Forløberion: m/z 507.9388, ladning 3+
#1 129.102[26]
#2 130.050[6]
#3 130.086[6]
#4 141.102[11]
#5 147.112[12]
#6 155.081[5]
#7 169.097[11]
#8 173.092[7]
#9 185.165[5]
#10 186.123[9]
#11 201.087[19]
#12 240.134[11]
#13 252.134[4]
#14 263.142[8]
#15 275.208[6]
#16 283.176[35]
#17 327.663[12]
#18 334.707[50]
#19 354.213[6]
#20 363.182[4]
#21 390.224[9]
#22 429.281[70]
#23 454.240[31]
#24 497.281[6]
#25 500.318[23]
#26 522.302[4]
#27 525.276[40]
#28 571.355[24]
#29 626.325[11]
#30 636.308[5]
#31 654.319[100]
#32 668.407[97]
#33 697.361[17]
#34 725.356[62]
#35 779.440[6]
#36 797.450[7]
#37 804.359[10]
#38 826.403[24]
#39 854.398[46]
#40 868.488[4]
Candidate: RAPEAEAEPAAPGKK
Assignment confidence: high, 99%
Formula: C65H108N20O22; Intensity explained: 97%; Bond coverage: 10 of 14; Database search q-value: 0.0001; Protein's organism: Marchantia polymorpha; Measured neutral mass: 1520.795 Da; Order taken from the database: R1-E4, P12-G13
Fragment matches: y1 (147.11), y2 (275.21), y4 (429.28), y5 (500.32), y6 (571.36), y7 (668.41), y7++ (334.71), y8 (797.45), y9 (868.49), b4 (454.24), b5 (525.28), b5++ (263.14), b6 (654.32), b6++ (327.66), b7 (725.36), b7++ (363.18), b8 (854.40), y1-H2O (129.10), y1-NH3 (130.09), y8-H2O (779.44), y8-H2O++ (390.22), b6-H2O (636.31), a5 (497.28), a6 (626.33), a7 (697.36), a8 (826.40), AP-CO internal (141.10), PG internal (155.08), AP internal (169.10), EA-CO internal (173.09), GK internal (186.12), EA internal (201.09), PAA internal (240.13), PGK internal (283.18), APGK internal (354.21), PAAPGK internal (522.30)

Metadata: The sample analysed here came from Marchantia polymorpha. Proteolysis was carried out with trypsin. The spectra come from Orbitrap Exploris 480, and fragmentation was by HCD.